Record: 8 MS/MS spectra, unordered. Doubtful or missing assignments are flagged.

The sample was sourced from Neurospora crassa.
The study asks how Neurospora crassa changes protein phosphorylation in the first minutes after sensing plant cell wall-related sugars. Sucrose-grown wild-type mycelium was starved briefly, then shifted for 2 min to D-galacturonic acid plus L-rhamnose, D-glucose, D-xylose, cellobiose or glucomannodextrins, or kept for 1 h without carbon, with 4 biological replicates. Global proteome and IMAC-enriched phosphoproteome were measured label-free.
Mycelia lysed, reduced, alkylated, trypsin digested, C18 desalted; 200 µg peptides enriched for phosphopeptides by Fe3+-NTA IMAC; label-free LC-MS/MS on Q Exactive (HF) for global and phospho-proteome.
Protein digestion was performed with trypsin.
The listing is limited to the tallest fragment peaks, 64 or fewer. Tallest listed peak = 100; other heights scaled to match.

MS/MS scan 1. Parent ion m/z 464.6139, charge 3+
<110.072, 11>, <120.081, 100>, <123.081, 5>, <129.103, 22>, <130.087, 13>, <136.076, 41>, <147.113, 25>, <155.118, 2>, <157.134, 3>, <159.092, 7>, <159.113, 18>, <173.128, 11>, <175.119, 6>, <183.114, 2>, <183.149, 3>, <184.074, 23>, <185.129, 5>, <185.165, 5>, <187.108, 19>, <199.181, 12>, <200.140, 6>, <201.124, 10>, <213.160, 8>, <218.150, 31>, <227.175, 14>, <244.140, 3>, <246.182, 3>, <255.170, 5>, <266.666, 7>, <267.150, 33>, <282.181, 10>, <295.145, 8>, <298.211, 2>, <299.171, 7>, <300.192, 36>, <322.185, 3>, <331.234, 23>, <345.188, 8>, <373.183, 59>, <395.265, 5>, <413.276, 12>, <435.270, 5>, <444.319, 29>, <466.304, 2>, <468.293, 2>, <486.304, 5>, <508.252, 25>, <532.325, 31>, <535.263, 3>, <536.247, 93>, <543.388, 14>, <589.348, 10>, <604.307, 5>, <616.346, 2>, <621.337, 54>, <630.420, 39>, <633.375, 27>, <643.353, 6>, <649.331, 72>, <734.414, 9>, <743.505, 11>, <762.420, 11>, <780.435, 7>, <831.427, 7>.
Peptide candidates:
  RSEYLLSVLLAK, 0.99
Bonds covered: 10 of 11; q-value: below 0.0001; From protein: Chromodomain helicase (crf6-1, V5IRK0); Order not shown by the fragments: R1-S2
What each peak is: y1-H2O (129.103); y1-NH3 (130.087); immonium Y (136.076); y1 (147.113); int. LA-CO (157.134); int. SV-CO (159.113); int. LA (185.129); int. VL-CO (185.165); int. SV (187.108); int. LL-CO (199.181); y2-H2O (200.140); y2-NH3 (201.124); int. VL (213.160); y2 (218.150); int. LL (227.175); b2 (244.140); int. LSV-H2O (282.181); int. LLA (298.211); int. LSV (300.192); y3 (331.234); a3 (345.188); b3 (373.183); int. LLSV (413.276); y4 (444.319); a4 (508.252); b4 (536.247); y5 (543.388); a5 (621.337); y6 (630.420); b5 (649.331); y7 (743.505); b6 (762.420)

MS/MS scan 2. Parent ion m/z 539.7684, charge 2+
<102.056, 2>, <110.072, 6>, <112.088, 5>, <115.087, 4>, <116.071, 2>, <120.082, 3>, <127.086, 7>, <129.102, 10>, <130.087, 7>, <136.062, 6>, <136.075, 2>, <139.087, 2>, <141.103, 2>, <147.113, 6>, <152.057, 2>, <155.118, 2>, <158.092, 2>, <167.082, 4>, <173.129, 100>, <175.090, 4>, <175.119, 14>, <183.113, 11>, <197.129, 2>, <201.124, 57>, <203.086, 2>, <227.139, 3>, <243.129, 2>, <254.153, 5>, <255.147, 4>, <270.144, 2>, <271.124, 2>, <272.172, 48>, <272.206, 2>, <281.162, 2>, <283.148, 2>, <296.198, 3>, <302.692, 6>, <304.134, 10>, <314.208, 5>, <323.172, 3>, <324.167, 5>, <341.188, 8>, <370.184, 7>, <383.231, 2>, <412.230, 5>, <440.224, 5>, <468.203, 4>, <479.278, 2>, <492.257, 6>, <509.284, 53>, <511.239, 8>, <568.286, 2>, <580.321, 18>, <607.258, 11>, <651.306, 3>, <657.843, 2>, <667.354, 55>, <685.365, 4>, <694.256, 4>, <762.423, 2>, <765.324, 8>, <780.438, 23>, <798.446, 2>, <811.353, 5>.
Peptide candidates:
  SLLSAPAS[Phospho]PR, 0.99
Bonds covered: 5 of 9; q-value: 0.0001; From protein: SWI5-dependent HO expression protein 3 (NCU09127, Q7S2M1); Order not shown by the fragments: S1-L2, S4-A5, P6-S8
What each peak is: immonium R-NH3 (112.088); y1-NH3 (158.092); a2 (173.129); y1 (175.119); b2-H2O (183.113); b2 (201.124); y2-NH3 (255.147); y2 (272.172); b3-H2O (296.198); y5^2 (304.134); b3 (314.208); b4-H2O (383.231); y4-H3PO4 (412.230); y5-H3PO4 (509.284); y6-H3PO4 (580.321); y5 (607.258); y7-H3PO4 (667.354); y7 (765.324); y8-H3PO4 (780.438)

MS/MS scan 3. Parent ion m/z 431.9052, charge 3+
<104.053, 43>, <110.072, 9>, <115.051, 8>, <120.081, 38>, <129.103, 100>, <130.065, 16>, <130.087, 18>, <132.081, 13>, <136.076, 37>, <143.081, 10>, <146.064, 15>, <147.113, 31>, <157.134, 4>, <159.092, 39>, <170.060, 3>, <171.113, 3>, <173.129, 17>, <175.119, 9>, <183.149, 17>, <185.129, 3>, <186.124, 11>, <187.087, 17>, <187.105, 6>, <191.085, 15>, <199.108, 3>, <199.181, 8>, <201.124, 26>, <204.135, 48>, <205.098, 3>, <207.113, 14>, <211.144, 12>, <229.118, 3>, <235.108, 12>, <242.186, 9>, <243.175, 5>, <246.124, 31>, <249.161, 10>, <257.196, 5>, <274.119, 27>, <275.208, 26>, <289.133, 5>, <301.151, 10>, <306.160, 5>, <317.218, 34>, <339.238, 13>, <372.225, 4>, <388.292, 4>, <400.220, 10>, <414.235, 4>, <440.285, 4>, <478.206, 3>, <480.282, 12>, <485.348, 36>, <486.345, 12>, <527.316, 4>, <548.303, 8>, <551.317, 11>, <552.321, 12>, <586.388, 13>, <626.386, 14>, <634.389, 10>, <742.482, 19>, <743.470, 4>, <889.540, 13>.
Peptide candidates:
  MSWFGVTPLKK, 0.99
Bonds covered: 7 of 10; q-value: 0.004; From protein: Uncharacterized protein (NCU08093, Q7SGJ1); Order not shown by the fragments: M1-W3, G5-V6
What each peak is: immonium M (104.053); immonium F (120.081); y1-H2O (129.103); y1-NH3 (130.087); y1 (147.113); immonium W (159.092); a2 (191.085); y4^2 (243.175); y2-H2O (257.196); y2 (275.208); int. PLK (339.238); y3 (388.292); int. TPLK (440.285); int. SWFG (478.206); y4 (485.348); y5 (586.388); y7 (742.482); y8 (889.540)

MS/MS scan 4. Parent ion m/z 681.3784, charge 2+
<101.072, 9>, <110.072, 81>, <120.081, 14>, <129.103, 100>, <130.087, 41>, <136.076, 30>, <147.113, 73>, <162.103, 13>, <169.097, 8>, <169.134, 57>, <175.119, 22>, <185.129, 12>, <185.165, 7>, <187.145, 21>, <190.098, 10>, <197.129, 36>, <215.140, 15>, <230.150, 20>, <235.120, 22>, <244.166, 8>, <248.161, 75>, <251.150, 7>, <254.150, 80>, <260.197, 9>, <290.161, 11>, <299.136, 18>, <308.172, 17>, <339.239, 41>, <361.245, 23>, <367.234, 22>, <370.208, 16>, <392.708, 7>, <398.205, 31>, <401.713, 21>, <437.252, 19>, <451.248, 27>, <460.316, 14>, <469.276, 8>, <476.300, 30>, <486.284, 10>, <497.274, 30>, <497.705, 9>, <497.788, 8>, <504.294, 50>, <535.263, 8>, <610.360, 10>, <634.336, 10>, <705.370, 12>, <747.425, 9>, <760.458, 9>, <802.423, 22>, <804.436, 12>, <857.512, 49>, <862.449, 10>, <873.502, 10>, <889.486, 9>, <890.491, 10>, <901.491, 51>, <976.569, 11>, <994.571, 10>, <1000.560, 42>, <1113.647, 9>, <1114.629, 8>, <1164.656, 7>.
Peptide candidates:
  KKYNLEYYLK, 0.60
What each peak is: y1-H2O (129.103); y1-NH3 (130.087); immonium Y (136.076); y1 (147.113); y2 (260.197)

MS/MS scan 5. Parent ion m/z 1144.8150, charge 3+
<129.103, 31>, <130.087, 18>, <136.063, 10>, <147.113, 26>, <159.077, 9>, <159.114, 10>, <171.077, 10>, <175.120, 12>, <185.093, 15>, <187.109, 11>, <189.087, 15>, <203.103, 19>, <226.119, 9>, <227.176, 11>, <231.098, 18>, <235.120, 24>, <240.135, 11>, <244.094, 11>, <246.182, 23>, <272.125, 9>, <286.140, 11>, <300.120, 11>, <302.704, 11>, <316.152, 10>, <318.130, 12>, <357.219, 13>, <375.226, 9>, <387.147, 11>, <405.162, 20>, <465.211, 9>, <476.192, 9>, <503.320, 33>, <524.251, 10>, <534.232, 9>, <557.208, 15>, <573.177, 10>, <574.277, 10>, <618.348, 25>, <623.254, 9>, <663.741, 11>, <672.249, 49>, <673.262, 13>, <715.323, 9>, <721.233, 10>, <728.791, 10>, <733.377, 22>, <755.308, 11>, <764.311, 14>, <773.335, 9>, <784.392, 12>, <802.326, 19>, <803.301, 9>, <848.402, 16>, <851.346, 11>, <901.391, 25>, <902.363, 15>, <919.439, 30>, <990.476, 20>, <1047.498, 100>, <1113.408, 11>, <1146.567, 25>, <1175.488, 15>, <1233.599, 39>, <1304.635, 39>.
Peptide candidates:
  TEPHS[Phospho]GNVS[Phospho]EAGDLASTTDVASVGAADDDKEVK, 0.95
Bonds covered: 16 of 32; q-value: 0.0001; From protein: asparaginase (NCU03768, V5ILF4); Order not shown by the fragments: T1-E2, P3-H4, S5-D13, L14-V20
What each peak is: y1-H2O (129.103); y1-NH3 (130.087); y1 (147.113); int. AS (159.077); int. SV-CO (159.114); int. ST-H2O (171.077); int. SV (187.109); int. ST (189.087); a2 (203.103); b2 (231.098); int. PH (235.120); int. AGD (244.094); y2 (246.182); int. GDL (286.140); int. TTD-H2O (300.120); int. TDV (316.152); int. TTD (318.130); y3 (375.226); int. STTD (405.162); b4 (465.211); y4 (503.320); y10^2 (524.251); b5-H3PO4 (534.232); y5 (618.348); b13-H3PO4^2 (672.249); b13^2 (721.233); b14-H3PO4^2 (728.791); y6 (733.377); b15-H3PO4^2 (764.311); y7 (848.402); y8 (919.439); y9 (990.476); y10 (1047.498); y11 (1146.567); y12 (1233.599); y13 (1304.635)

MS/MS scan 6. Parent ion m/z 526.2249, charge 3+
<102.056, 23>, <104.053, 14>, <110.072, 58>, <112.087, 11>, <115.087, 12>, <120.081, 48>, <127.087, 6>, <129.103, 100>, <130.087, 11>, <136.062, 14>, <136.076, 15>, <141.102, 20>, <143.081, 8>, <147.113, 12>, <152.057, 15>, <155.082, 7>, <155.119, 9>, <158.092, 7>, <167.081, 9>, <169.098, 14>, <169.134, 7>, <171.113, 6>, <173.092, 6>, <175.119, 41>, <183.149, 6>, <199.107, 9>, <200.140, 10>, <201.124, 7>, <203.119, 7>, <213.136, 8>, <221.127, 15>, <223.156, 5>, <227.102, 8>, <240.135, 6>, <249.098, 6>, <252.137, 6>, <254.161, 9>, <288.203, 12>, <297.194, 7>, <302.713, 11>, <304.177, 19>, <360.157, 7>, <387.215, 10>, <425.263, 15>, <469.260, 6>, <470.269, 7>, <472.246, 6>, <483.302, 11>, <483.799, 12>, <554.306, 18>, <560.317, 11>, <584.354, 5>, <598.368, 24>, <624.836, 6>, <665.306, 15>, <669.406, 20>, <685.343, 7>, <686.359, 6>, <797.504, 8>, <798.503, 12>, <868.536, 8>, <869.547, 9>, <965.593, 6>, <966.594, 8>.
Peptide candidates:
  RFT[Phospho]YDEMEHIR, 0.95
Bonds covered: 6 of 10; From protein: Palmitoyltransferase pfa3 (ptr-3, Q7S7C5); Order not shown by the fragments: R1-F2, T3-E6
What each peak is: immonium E (102.056); immonium M (104.053); immonium H (110.072); immonium R-NH3 (112.087); immonium F (120.081); immonium Y (136.076); y1-NH3 (158.092); y1 (175.119); y3^2 (213.136); y2 (288.203); b2 (304.177); b3-H3PO4 (387.215); y3 (425.263); y4 (554.306); b5-H3PO4 (665.306); y5 (685.343)

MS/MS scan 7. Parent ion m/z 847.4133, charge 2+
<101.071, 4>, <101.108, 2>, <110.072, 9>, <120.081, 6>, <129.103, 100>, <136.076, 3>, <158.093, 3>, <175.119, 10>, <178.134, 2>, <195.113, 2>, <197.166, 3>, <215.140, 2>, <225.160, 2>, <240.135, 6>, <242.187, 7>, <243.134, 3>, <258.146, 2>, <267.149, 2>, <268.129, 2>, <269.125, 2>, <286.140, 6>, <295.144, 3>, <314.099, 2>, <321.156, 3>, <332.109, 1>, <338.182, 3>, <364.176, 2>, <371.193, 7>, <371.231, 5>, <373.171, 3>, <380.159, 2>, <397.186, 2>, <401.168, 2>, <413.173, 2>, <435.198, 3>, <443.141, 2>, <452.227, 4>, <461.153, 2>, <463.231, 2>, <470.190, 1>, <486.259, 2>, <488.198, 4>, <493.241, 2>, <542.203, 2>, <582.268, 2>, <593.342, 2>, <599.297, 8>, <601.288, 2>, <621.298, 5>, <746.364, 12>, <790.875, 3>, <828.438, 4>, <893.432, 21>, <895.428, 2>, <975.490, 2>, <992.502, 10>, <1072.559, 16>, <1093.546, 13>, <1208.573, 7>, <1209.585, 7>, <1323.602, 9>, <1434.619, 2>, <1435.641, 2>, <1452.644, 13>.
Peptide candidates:
  IKEDDTVFFFNYR, 0.99
Bonds covered: 12 of 12; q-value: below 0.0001; From protein: 2,3-bisphosphoglycerate-independent phosphoglycerate mutase (emp-6, Q7S5B2); Order not shown by the fragments: none
What each peak is: immonium K (101.108); immonium F (120.081); immonium Y (136.076); y1-NH3 (158.093); y1 (175.119); b2-NH3 (225.160); int. KE-H2O (240.135); b2 (242.187); int. KE (258.146); int. FF-CO (267.149); int. FF (295.144); int. DDT-H2O (314.099); y2-NH3 (321.156); int. DDT (332.109); y2 (338.182); b3 (371.231); int. KED (373.171); y3-NH3 (435.198); y3 (452.227); int. EDDT (461.153); b4 (486.259); int. KEDD (488.198); y4-NH3 (582.268); y4 (599.297); b5 (601.288); y5 (746.364); y12^2 (790.875); y6 (893.432); y7 (992.502); y8 (1093.546); y9 (1208.573); y9+i (1209.585); y10 (1323.602); y11-H2O (1434.619); y11-NH3 (1435.641); y11 (1452.644)

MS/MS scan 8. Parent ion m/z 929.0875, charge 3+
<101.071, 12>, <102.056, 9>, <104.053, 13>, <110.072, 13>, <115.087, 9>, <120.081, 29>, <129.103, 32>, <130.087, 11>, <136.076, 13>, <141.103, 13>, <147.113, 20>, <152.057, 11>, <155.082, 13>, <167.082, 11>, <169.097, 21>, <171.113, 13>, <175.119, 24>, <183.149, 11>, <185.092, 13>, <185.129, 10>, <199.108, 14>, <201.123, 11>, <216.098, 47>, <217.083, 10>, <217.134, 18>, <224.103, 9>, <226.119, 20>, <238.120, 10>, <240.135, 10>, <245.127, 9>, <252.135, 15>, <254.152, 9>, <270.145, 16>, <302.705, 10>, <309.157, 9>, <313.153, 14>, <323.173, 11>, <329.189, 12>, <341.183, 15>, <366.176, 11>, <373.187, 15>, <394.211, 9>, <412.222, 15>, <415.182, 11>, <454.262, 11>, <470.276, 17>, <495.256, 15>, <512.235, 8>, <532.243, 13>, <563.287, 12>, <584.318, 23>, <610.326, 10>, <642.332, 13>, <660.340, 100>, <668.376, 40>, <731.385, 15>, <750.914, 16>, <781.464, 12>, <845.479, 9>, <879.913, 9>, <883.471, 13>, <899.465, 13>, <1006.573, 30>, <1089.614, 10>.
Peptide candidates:
  TPATASVFTNDNPFQAGS[Phospho]PAAPPSTMK, 0.80
What each peak is: immonium Q (101.071); immonium M (104.053); immonium F (120.081); y1-H2O (129.103); y1-NH3 (130.087); y1 (147.113); a2 (171.113); b2 (199.108); int. PAA (240.135); b3-H2O (252.135); b3 (270.145); int. PATA (341.183); int. PFQ (373.187); y5 (563.287); b7-H2O (610.326); y6-H2O (642.332); y6 (660.340); y9 (899.465)